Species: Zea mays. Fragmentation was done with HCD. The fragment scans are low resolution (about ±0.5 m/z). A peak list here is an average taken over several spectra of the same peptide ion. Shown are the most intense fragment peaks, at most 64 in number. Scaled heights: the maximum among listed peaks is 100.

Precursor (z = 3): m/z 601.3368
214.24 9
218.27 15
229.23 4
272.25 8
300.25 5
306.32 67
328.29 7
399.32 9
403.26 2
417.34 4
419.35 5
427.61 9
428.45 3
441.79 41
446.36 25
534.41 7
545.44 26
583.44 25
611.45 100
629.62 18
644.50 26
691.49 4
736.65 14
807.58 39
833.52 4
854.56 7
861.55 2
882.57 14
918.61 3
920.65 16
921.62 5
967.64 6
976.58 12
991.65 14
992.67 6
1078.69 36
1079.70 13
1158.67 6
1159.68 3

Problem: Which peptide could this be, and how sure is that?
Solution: GRPYHISALYVVDLAK, 99%

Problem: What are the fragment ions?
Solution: 218.27: y2, 446.36: y4, 545.44: y5, 644.50: y6, 807.58: y7, 920.65: y8, 991.65: y9, 1078.69: y10, 214.24: b2, 611.45: b5, 306.32: b5^2+, 882.57: b8, 441.79: b8^2+, 1158.67: b10, 629.62: b11^2+, 736.65: b13^2+, 583.44: a5, 921.62: y8 13C, 992.67: y9 13C, 1079.70: y10 13C, 1159.68: b10 13C

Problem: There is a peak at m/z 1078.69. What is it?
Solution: It is y10 at m/z 1078.69: the last 10 residues (SALYVVDLAK), charge 1+.

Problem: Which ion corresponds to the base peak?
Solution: At m/z 611.45 the ion is b5, which denotes the first 5 residues (GRPYH), charge 1+.

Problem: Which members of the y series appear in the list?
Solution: y2, y4, y5, y6, y7, y8, y9 and y10.